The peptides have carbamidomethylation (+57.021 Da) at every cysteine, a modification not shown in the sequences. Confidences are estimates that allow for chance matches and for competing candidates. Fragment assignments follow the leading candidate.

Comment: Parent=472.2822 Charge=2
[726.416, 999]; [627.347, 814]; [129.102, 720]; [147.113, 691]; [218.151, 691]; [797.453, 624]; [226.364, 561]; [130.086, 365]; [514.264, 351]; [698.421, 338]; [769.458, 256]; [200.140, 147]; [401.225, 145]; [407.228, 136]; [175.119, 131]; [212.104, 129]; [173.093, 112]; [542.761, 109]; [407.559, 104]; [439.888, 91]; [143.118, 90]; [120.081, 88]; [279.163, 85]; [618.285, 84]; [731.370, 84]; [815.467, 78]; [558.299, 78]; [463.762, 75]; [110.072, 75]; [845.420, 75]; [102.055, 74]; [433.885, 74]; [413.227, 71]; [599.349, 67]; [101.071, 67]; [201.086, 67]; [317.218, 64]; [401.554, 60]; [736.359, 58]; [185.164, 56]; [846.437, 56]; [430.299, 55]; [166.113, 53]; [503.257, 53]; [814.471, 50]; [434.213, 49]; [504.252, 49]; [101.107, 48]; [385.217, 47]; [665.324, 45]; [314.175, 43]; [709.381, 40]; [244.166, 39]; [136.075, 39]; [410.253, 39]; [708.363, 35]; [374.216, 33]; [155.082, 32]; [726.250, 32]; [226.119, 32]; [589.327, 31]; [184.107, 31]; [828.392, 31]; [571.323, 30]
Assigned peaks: {"101.107": "imm(K)", "102.055": "imm(E)", "129.102": "y_1-18", "130.086": "y_1-17", "147.113": "y_1", "200.140": "y_2-18", "218.151": "y_2", "314.175": "b_5^2+", "317.218": "y_3", "385.217": "b_3", "430.299": "y_4", "514.264": "b_4", "599.349": "a_5", "627.347": "b_5", "698.421": "a_6", "709.381": "b_6-17", "726.416": "b_6", "769.458": "a_7", "797.453": "b_7"}
Proposed peptides: {"RVEELVAK": "high, 98%"}
Modified residues: none; Molecular formula: C41H74N12O13; Precursor mass error: +0.0 ppm; Bond coverage: 5 of 7; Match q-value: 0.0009; Source protein: Arginine and glutamate-rich protein 1 (ARGLU1, Q9NWB6); Species: Homo sapiens; Measured neutral mass: 942.550 Da; Residues whose order the peaks leave open: R1-E3

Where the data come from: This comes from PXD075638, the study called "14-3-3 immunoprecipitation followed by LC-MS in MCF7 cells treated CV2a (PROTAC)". The specimen is from Homo sapiens. Sample details: strain: MCF7; material: cells; extract: pan-14-3-3 immunoprecipitation. The proteins underwent trypsin digestion. Precursors were fragmented using HCD; instrument: Orbitrap Exploris 480.